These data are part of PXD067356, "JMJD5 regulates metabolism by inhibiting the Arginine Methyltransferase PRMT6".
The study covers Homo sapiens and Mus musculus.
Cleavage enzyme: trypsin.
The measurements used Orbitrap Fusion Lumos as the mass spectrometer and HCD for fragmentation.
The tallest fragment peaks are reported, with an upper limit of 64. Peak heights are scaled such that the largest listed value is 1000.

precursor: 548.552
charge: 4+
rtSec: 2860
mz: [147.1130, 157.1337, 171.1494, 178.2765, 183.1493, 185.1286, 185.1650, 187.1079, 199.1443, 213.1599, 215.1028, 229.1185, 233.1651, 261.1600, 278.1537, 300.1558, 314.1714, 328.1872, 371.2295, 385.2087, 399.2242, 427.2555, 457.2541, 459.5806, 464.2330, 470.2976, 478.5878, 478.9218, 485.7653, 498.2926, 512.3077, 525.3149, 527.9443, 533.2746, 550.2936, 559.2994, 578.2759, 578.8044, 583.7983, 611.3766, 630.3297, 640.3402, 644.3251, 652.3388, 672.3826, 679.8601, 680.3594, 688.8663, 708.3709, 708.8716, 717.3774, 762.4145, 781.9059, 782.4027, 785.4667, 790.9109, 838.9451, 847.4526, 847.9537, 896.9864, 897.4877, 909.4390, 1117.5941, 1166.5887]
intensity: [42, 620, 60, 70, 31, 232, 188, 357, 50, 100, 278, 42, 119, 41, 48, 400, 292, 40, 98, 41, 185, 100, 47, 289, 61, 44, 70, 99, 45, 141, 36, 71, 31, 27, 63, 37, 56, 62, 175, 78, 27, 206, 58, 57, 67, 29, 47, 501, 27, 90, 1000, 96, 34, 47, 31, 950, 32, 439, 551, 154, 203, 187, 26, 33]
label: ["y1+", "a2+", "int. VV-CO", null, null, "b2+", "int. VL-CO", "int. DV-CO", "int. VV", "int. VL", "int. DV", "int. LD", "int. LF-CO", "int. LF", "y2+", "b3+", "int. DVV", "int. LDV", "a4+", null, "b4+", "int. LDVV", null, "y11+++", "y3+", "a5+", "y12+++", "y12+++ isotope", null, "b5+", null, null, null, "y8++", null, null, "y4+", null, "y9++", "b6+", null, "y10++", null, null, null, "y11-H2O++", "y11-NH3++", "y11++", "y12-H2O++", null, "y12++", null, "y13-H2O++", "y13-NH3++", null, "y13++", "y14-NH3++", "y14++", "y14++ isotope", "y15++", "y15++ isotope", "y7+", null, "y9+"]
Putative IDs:
* ALDVVLFGPLTRPPHNWMK (prob. 99%)
PTMs: none
Formula: C103H159N27O24S
Calculated monoisotopic mass: 2190.1772 Da
Neutral mass: 2190.179 Da
Order taken from the database: A1-L2, P13-H15